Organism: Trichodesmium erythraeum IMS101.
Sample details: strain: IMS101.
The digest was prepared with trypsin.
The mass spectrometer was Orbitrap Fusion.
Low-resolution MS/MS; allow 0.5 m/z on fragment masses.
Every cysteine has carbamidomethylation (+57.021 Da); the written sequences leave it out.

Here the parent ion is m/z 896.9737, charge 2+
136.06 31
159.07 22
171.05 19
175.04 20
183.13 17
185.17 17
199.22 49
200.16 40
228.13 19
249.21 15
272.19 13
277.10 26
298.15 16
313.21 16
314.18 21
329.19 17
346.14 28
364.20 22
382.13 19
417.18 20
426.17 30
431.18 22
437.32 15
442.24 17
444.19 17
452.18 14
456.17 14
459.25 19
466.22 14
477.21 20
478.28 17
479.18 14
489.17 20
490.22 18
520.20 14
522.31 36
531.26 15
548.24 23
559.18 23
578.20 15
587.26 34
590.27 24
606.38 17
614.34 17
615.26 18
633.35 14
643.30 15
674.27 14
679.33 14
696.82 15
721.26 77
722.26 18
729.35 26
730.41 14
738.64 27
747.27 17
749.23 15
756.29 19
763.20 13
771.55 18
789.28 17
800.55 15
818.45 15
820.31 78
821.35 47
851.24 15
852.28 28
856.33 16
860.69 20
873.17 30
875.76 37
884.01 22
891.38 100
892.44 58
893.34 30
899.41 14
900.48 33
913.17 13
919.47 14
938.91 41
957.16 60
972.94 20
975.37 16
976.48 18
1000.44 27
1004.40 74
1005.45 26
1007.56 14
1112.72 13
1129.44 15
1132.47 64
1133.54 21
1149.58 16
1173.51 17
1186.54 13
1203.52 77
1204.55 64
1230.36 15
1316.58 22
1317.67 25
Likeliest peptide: LISYLAQLAVSQNCGR (0.99)
Mods: only the fixed ones | Elemental formula: C77H129N23O24S | Monoisotopic mass: 1791.9302 Da | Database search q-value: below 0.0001 | Organism: Trichodesmium erythraeum | Neutral mass: 1791.933 Da | Residues whose order the peaks leave open: L1-S3, S11-G15
Fragment ions: 175.04 (y1) | 721.26 (y6) | 820.31 (y7) | 891.38 (y8) | 1004.40 (y9) | 1132.47 (y10) | 1203.52 (y11) | 1316.58 (y12) | 314.18 (b3) | 477.21 (b4) | 590.27 (b5) | 789.28 (b7) | 489.17 (y4-NH3) | 1186.54 (y11-NH3) | 459.25 (b4-H2O) | 643.30 (b6-H2O) | 199.22 (a2) | 633.35 (a6) | 136.06 (Imm-Y) | 722.26 (y6 isotope) | 821.35 (y7 isotope) | 892.44 (y8 isotope) | 1005.45 (y9 isotope) | 1133.54 (y10 isotope) | 1204.55 (y11 isotope)